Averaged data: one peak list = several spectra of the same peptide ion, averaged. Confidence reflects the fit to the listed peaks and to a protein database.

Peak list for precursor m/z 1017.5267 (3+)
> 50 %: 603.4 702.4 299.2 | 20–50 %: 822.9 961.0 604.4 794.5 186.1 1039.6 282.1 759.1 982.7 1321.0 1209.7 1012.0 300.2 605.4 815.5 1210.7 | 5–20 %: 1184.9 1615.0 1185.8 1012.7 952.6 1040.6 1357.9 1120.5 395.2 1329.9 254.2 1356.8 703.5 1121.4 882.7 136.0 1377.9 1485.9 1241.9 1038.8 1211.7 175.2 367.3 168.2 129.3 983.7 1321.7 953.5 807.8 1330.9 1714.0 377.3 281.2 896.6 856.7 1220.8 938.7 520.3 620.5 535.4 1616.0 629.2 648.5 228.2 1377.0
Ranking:
1. QGIIGTLEYLSYVEQFGLSHLVPEMAR 0.99
Chemical formula: C139H216N34O41S | Share of listed intensity explained: 60% | Backbone bonds with an ion: 16 of 26 | Residues the ladder does not order: Q1-G2, I4-L7, L10-S11, Y12-V13, E14-Q15, G17-L18, P23-E24, M25-A26
Fragment assignments:
y5 603.4
y6 702.4
b3 299.2
y5 13C 604.4
b8-H2O 794.5
b2 186.1
y9 1039.6
b3-NH3 282.1
y11 1209.7
p-H2O³⁺ 1012.0
y7 815.5
y11 13C 1210.7
y20²⁺ 1184.9
y8 952.6
y9 13C 1040.6
y12 13C 1357.9
y19²⁺ 1120.5
b4-NH3 395.2
y12 1356.8
y6 13C 703.5
imm(Y) 136.0
y18²⁺ 1038.8
y1 175.2
b2-H2O 168.2
b12-NH3 1321.7
y8 13C 953.5
y14²⁺ 807.8
y3 377.3
b3-H2O 281.2
y16²⁺ 938.7
y9²⁺ 520.3
y2-H2O 228.2
y24²⁺ 1377.0

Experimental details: The sample derives from Zea mays. Fragmentation type: HCD. MS2 resolution: low (0.5 m/z tolerance).